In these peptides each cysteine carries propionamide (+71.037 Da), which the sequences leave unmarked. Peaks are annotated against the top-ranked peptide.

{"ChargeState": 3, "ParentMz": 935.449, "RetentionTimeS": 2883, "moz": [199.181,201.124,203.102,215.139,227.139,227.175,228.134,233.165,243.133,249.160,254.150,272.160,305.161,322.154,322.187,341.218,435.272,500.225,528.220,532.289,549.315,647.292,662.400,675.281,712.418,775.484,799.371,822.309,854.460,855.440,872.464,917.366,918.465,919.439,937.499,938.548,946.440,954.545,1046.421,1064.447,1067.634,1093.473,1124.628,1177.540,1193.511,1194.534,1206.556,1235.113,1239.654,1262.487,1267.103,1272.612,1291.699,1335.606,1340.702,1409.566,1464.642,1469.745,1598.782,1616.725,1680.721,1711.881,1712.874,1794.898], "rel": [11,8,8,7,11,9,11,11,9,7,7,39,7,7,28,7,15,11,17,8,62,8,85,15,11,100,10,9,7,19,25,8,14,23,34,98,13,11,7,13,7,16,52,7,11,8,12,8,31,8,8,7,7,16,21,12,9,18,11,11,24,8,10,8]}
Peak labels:
ion	m/z
y6	775.484
y7	938.548
y5	662.400
y4	549.315
y8	1124.628
b3	272.160
y9	1239.654
y2	322.187
b15	1680.721
y10	1340.702
y11	1469.745
b12	1335.606
b10	1093.473
y3	435.272
b9	946.440
b11	1206.556
y12	1598.782
internal LL-28	199.181
internal LN	228.134
b15-64	1616.725
b8	799.371
y13+i	1712.874
internal LE	243.133
internal LL	227.175
b13	1464.642
y13	1711.881
y4-17	532.289
y20^2	1267.103
y14-64	1794.898
internal LLN	341.218
y2-17	305.161
internal LE-28	215.139
b3-18	254.150
Top candidate: SAIFGGEHFM[+15.9949]LEETDWYLLNLFR - 99%
Chemical formula: C131H186N30O37S | Intensity explained: 69% | Taxon: Homo sapiens | Observed mass: 2803.325 Da | Order not shown by the fragments: S1-I3, F4-H8, F22-R23

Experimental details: Derived from Homo sapiens. Sample details: material: cerebral thrombus; clinical group: acute ischemic stroke with large vessel occlusion; treatment: mechanical thrombectomy; extract: gel portion 130-40 kDa, in-gel tryptic digest. Enzyme: trypsin. Run on Q Exactive, fragmented with HCD.